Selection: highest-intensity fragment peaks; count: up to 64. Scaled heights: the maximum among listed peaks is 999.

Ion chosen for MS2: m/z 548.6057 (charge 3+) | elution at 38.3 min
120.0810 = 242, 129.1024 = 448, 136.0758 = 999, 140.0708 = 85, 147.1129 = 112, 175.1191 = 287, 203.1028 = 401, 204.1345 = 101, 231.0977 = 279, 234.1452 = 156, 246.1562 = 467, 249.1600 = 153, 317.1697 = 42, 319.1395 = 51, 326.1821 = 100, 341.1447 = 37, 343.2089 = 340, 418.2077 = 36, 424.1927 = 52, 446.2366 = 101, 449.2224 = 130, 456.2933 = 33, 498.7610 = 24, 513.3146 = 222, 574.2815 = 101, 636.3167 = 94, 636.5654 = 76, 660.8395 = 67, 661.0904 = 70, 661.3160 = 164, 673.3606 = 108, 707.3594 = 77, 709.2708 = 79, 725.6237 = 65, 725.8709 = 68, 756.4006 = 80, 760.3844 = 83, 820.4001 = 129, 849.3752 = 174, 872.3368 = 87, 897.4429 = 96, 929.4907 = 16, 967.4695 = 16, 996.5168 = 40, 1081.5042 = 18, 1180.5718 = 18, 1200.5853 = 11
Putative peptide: TEVNGFVHVSPQDSK (prob. 99%)
Calculated mass: 1642.7951 Da | Precursor mass error: +0.1 ppm | Share of listed intensity explained: 37% | Bond coverage: 8 of 14 | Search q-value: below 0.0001 | Measured neutral mass: 1642.795 Da | Order taken from the database: T1-E2, V3-F6, P11-D13
What each peak is: imm(F) at 120.0810; y1-H2O at 129.1024; y1 at 147.1129; a2 at 203.1028; b2 at 231.0977; y2 at 234.1452; internal NGF at 319.1395; internal PQD at 341.1447; internal VNGF at 418.2077; y8++ at 449.2224; y9++ at 498.7610; y5 at 574.2815; y6 at 661.3160; y13++ at 707.3594; y7 at 760.3844; y8 at 897.4429; y9 at 996.5168
Another precursor seems to contribute: YIM(+15.99)LNPSSR (2+, m/z 548.78): y1 at 175.1191; b3 at 424.1927; y4 at 446.2366; y6 at 673.3606; y7 at 820.4001

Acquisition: The analysed material came from Mus musculus. Experimental condition: material: nuclear extract; extract: GFP-trap immunoprecipitate. The proteins had been digested by trypsin. Spectra from Q Exactive HF-X, fragmentation method HCD.